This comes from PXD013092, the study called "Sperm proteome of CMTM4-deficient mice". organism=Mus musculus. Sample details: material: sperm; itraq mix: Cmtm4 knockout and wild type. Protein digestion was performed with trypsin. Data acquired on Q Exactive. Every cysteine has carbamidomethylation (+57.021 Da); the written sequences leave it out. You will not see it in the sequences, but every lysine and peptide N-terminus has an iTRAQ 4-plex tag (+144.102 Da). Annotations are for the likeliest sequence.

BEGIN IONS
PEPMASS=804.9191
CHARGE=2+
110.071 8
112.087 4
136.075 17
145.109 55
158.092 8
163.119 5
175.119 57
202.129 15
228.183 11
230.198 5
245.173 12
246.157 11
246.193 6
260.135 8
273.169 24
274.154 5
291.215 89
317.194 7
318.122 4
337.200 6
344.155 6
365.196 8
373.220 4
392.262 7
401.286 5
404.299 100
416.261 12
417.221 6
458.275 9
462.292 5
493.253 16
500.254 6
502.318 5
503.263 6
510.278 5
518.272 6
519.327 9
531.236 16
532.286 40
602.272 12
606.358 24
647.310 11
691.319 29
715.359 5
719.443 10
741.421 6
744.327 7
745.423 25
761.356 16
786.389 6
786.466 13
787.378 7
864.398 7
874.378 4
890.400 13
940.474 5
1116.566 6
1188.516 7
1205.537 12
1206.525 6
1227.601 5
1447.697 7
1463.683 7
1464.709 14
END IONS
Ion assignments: y1 +K = 291.22 | y2 +I = 404.30 | y3 +D = 519.33 | y4 +S = 606.36 | y5 +L = 719.44 | b1 +Q = 273.17 | b3 +SG = 417.22 | b4 +T = 518.27 | b5 +E = 647.31 | b6 +N = 761.36 | b7 +E = 890.40 | b10 +LSD = 1205.54 | b4-H2O = 500.25 | b6-NH3 = 744.33 | b10-NH3 = 1188.52 | a1 = 245.17 | tag ion = 145.11
Top candidate: QSGTENELSDIK (confident)
Modified residues: only the fixed ones; Formula: C61[13C]6H113N17[15N]2O26; Theoretical neutral mass: 1607.8246 Da; Error: -0.6 ppm; Share of listed intensity explained: 45%; Bond coverage: 10 of 11; Protein: Fibrous sheath-interacting protein 2 (Fsip2, A2ARZ3); Residues: 6526-6537; Organism: Mus musculus